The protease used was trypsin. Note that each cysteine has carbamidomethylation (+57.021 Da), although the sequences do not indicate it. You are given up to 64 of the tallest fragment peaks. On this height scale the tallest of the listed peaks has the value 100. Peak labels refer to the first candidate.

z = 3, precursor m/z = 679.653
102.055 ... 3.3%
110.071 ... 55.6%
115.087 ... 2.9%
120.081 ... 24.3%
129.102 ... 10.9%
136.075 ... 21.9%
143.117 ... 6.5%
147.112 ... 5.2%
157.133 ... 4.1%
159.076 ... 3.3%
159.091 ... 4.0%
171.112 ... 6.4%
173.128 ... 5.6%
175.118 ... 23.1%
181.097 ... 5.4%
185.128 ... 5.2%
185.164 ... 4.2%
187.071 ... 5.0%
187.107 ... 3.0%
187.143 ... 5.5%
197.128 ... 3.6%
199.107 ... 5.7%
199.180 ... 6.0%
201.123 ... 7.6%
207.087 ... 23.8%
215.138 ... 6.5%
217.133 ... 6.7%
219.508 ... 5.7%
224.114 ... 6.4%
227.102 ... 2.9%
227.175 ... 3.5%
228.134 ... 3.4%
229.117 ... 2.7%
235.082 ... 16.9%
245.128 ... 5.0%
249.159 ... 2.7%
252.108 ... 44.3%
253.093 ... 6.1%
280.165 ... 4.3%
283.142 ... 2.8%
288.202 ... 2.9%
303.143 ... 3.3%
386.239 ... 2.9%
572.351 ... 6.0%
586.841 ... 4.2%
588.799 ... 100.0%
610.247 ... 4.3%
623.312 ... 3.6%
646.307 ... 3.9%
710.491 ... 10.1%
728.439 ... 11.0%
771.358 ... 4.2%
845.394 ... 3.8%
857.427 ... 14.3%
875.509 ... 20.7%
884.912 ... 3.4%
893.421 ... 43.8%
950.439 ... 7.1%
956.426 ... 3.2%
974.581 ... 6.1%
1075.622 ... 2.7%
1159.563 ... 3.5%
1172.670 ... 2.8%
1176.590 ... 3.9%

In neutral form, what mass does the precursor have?
Taking the proton mass 1.00728 off the m/z and then multiplying by 3 gives 2035.937 Da.

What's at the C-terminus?
Residue: arginine (R).

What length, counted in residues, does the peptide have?
It contains 15 residues.

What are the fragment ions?
588.799 y(8)++, 110.071 Imm-H, 252.108 b(2)+, 893.421 y(13)++, 120.081 Imm-F, 175.118 y(1)+, 136.075 Imm-Y, 235.082 b(2)-NH3+, 857.427 y(6)+, 950.439 y(14)++, 217.133 int PF-CO, 224.114 a(2)+, 245.128 int PF, 610.247 int PFYSN[+0.9840], 771.358 y(11)++, 646.307 y(9)++, 1176.590 y(8)+, 1159.563 y(8)-NH3+, 884.912 y(13)-NH3++

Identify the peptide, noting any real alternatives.
HNPFYSN[+0.9840]YRPQFYFR (99%)

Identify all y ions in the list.
y1, y6, y8, y9, y11, y13 and y14.